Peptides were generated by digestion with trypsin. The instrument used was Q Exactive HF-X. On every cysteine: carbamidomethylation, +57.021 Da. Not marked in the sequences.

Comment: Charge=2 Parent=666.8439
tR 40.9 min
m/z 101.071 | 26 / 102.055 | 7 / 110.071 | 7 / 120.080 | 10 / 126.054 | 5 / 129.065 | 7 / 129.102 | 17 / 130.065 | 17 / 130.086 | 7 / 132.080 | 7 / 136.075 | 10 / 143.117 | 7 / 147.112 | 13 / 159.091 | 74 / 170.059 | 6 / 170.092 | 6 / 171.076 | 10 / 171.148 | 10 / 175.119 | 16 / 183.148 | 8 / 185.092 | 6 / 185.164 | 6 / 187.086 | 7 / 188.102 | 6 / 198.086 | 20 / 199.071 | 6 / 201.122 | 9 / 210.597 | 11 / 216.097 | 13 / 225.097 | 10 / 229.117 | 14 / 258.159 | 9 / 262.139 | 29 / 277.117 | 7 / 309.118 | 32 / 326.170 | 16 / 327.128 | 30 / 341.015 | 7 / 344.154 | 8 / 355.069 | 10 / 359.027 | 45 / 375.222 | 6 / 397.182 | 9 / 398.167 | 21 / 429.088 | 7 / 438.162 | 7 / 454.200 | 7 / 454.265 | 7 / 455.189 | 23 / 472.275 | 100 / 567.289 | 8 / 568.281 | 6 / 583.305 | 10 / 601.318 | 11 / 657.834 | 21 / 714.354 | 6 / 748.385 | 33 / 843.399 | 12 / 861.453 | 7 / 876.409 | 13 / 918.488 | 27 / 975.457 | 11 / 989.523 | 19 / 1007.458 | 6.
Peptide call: QSQAGIFEPLDK
Probability: 99%
Formula: C59H93N15O20
Share of listed intensity explained: 60%
Cleavages seen: 9 of 11
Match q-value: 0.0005
Stretches of unproven order: Q1-S2, G5-I6
Peak annotations: a1 at 101.071; E immonium at 102.055; F immonium at 120.080; int(AG) at 129.065; y1-18 at 129.102; y1-17 at 130.086; y1 at 147.112; a2 at 188.102; b2-18 at 198.086; b2-17 at 199.071; int(LD-28) at 201.122; b2 at 216.097; int(LD) at 229.117; y2 at 262.139; int(FE) at 277.117; int(PLD) at 326.170; b3-17 at 327.128; b3 at 344.154; y3 at 375.222; b4-18 at 397.182; b4-17 at 398.167; b5-18 at 454.200; y4-18 at 454.265; b5-17 at 455.189; y4 at 472.275; b6-18 at 567.289; y5-18 at 583.305; y5 at 601.318; prec-18(2+) at 657.834; b7-18 at 714.354; y6 at 748.385; b8-18 at 843.399; y8 at 918.488; y9 at 989.523